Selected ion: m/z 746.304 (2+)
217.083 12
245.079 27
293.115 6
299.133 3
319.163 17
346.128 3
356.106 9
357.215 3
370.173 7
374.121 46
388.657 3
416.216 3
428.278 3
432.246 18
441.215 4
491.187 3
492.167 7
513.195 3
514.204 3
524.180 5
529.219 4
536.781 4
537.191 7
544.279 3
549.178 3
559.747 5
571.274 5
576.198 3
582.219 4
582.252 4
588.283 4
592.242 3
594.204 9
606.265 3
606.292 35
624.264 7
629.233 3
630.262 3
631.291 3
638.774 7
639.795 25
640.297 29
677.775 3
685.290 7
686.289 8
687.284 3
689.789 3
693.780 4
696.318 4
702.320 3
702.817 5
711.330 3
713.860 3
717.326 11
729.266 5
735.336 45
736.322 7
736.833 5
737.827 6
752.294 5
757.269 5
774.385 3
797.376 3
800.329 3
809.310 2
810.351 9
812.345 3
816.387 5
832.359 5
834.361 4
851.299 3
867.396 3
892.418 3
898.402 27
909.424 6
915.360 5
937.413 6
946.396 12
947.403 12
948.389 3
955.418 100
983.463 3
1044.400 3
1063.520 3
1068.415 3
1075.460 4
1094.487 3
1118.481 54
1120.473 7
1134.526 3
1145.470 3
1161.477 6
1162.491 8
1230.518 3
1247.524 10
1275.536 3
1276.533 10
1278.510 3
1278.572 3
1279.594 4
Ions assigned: 319.16 (y3 +DGK), 432.25 (y4 +L), 606.29 (y5 +C[+71.0371]), 735.34 (y6 +E), 898.40 (y7 +Y), 955.42 (y8 +G), 1118.48 (y9 +Y), 559.75 (y9^2), 1247.52 (y10 +E), 624.26 (y10^2), 245.08 (b2 +DE), 374.12 (b3 +E), 537.19 (b4 +Y), 594.20 (b5 +G), 757.27 (b6 +Y), 588.28 (y5-H2O), 717.33 (y6-H2O), 937.41 (y8-H2O), 1230.52 (y10-NH3), 356.11 (b3-H2O), 576.20 (b5-H2O), 217.08 (a2), 346.13 (a3), 293.12 (internal EY), 524.18 (internal GYEC[+71.0371])
Putative IDs:
1. DEEYGYEC[+71.0371]LDGK, 99%
Theoretical neutral mass: 1490.5871 Da
Share of listed intensity explained: 56%
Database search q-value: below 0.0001
From protein: Gamma-aminobutyric acid receptor subunit gamma-2 (GABRG2, P18507)
Residues: 409-420
Taxon: Homo sapiens
Probably co-isolated: LTNSQNFDEYMK (2+), giving 416.22 (b4), 441.22 (y3), 685.29 (y5), 832.36 (y6), 946.40 (y7), 1275.54 (y10)

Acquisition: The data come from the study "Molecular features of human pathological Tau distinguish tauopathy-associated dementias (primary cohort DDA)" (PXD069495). Organism of origin: Homo sapiens. Recorded for this sample: material: cerebral cortex; clinical group: chronic traumatic encephalopathy; extract: sarkosyl-insoluble fraction. The protease used was trypsin. What were the spectra measured on? timsTOF Pro.